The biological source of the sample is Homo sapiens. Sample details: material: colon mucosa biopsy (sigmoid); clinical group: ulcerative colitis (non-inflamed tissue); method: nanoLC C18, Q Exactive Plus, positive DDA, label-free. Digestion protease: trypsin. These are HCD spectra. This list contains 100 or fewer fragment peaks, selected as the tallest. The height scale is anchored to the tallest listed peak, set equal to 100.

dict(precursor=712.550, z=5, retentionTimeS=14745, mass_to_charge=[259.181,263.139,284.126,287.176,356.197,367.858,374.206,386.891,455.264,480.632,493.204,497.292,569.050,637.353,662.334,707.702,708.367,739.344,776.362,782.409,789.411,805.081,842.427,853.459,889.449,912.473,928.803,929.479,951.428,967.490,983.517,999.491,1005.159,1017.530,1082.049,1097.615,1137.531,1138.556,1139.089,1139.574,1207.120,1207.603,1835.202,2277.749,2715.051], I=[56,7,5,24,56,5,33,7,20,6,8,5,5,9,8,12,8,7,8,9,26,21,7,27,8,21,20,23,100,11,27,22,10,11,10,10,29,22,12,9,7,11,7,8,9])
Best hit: MVSDINN(+0.98)GWQHLEQAEKGYEEWLLNEIRR (toss-up) / MVSDINNGWQHLEQAEKGYEEWLLNEIRR with an M+1 precursor (long shot) / MVSDIN(+0.98)NGWQHLEQAEKGYEEWLLNEIRR (long shot) / MVSDINNGWQ(+0.98)HLEQAEKGYEEWLLNEIRR (long shot)
Protein match: Alpha-actinin-4 (ACTN4, O43707)
Organism: Homo sapiens
Measured neutral mass: 3557.714 Da
Peaks accounted for, taking the likeliest candidate:
287.176 → y(4)++
789.411 → y(12)++
853.459 → y(13)++
1017.530 → y(16)++
1082.049 → y(17)++
1207.120 → y(19)++
805.081 → y(19)+++
928.803 → y(22)+++
1005.159 → y(24)+++